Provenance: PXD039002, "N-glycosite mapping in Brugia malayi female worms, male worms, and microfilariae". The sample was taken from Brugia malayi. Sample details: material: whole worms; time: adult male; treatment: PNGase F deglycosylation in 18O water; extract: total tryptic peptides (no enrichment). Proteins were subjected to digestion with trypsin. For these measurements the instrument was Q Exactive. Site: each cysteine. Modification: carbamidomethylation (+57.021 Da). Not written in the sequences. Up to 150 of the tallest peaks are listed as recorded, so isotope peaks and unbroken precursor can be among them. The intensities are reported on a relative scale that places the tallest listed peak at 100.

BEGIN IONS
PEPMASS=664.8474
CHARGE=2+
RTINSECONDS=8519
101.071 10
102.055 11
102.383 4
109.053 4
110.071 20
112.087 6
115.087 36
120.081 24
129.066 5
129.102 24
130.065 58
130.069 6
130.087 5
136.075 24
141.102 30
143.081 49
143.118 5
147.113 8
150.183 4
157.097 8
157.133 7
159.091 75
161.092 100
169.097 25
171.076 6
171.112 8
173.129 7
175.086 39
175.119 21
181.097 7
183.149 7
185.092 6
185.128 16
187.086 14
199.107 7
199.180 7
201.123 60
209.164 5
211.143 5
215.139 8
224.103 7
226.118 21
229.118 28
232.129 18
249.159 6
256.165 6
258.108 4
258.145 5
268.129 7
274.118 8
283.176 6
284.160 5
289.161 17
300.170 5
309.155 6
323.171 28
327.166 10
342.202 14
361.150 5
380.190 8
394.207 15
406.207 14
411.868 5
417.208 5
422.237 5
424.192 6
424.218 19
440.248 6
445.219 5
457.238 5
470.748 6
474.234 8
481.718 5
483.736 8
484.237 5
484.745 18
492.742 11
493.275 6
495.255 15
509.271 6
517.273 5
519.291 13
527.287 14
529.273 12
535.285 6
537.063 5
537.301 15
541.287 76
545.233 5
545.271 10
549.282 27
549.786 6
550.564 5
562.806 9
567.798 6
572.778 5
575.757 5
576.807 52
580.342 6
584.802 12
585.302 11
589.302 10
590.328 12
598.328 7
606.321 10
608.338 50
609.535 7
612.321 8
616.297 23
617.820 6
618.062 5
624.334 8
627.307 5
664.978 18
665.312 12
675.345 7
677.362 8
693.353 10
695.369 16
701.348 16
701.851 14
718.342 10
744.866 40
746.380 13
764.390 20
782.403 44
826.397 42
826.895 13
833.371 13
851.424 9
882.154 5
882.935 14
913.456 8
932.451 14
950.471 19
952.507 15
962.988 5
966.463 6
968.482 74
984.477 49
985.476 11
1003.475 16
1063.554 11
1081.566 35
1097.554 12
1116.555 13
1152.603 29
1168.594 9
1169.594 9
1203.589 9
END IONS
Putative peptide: APPQTLSSW(ox)LAAA - 0.45 / other - 0.55
Peak labels: Imm-Q = 101.071, a2+ = 141.102, y2-H2O+ = 143.081, Imm-W = 159.091, y2+ = 161.092, b2+ = 169.097, y3+ = 232.129, int(LAA) = 256.165, int(PQT-H2O) = 309.155, int(PPQ) = 323.171, int(PQT) = 327.166, b4+ = 394.207, int(PPQT) = 424.218, int(PQTL) = 440.248, int(SW(ox)LA) = 474.234, b5+ = 495.255, int(PPQTL) = 537.301, a6+ = 580.342, b6-H2O+ = 590.328, b6+ = 608.338, int(PPQTLS) = 624.334, b7-H2O+ = 677.362, b7+ = 695.369, b8-H2O+ = 764.390, b8+ = 782.403, b9-H2O+ = 966.463, b9+ = 984.477, b9+ isotope = 985.476, b10+ = 1097.554, b11+ = 1168.594, b11+ isotope = 1169.594